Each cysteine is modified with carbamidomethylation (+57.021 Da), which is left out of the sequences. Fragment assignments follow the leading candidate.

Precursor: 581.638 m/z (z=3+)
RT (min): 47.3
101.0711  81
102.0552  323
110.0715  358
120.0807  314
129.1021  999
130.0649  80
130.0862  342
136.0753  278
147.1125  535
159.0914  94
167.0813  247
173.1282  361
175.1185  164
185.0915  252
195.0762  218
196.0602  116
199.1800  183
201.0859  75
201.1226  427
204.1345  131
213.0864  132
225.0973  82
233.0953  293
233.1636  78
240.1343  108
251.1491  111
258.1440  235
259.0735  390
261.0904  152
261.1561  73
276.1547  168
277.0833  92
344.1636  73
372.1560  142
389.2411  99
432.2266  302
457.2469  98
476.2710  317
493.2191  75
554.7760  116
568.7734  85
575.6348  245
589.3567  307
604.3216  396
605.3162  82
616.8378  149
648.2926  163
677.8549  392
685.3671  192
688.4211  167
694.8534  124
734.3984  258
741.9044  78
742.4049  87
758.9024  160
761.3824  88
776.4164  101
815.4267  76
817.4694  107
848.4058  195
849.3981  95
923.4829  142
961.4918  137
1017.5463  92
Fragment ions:
  102.06 a(1)
  110.07 imm(H)
  129.10 y(1)-H2O
  130.09 y(1)-NH3
  147.11 y(1)
  233.10 a(2)
  258.14 y(2)-H2O
  261.09 b(2)
  276.15 y(2)
  389.24 y(3)
  457.25 y(12)^3
  476.27 y(4)
  493.22 b(4)-H2O
  568.77 b(10)-H2O^2
  575.63 prec-H2O^3
  589.36 y(5)
  616.84 y(11)^2
  685.37 y(12)^2
  688.42 y(6)
  741.90 y(13)^2
  742.40 y(13)^2 isotope
  817.47 y(7)
  1017.55 y(9)
ID: EMLHSKAEEVLSLEK
Match confidence: high, 99%
Not ruled out: nothing close
Share of listed intensity explained: 44%
Organism: Homo sapiens
Stretches of unproven order: E1-M2, S5-K6, A7-E8

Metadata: The sample was prepared from Homo sapiens. Sample conditions: material: ejaculated spermatozoa. The proteins underwent trypsin digestion. The experiment used HCD for fragmentation.